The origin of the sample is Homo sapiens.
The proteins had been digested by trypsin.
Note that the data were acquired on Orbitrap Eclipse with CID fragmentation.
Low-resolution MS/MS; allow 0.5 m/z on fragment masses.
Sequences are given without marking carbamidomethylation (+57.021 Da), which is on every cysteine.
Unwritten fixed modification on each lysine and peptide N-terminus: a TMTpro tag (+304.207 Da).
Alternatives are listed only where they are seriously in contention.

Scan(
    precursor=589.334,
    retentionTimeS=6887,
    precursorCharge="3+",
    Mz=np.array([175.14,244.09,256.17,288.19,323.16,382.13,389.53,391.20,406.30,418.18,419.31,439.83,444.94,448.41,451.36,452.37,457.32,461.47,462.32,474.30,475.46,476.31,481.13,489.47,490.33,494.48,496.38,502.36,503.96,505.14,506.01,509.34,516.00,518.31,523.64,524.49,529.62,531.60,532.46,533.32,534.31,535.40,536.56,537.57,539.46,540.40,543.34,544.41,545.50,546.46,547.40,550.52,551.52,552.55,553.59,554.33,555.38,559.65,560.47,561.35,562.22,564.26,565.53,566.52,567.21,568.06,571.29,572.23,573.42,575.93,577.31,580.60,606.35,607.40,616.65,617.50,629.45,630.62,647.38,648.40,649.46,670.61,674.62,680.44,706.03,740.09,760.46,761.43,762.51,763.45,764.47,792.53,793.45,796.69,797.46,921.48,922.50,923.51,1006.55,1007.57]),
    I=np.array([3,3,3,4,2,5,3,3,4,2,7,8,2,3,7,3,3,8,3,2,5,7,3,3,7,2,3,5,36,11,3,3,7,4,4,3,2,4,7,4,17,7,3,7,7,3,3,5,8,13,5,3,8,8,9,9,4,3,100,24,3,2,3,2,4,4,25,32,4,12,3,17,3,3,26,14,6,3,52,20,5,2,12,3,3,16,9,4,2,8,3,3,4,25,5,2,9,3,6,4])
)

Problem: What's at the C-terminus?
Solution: It is arginine (R).

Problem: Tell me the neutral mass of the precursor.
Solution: Neutral mass: 1764.980 Da; formula: (m/z − 1.00728) × 3.

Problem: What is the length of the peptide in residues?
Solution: It contains 12 residues.

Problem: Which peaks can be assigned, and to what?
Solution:
175.14 y1
288.19 y2
419.31 y3
534.31 y4
647.38 y5
760.46 y6
575.93 y9^2+
406.30 b1
763.45 b4
439.83 b5^2+
1006.55 b6
503.96 b6^2+
560.47 b7^2+
674.62 b9^2+
740.09 b10^2+
796.69 b11^2+
535.40 y4 M+1
648.40 y5 M+1
761.43 y6 M+1
764.47 b4 M+1
1007.57 b6 M+1

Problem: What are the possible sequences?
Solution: TPLFDQIIDMLR (0.99)

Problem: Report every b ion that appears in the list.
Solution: b1, b4, b5, b6, b7, b9, b10 and b11.

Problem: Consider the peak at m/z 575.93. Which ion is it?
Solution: The peak at m/z 575.93 comes from y9^2+, that is, the last 9 residues (FDQIIDMLR), charge 2+.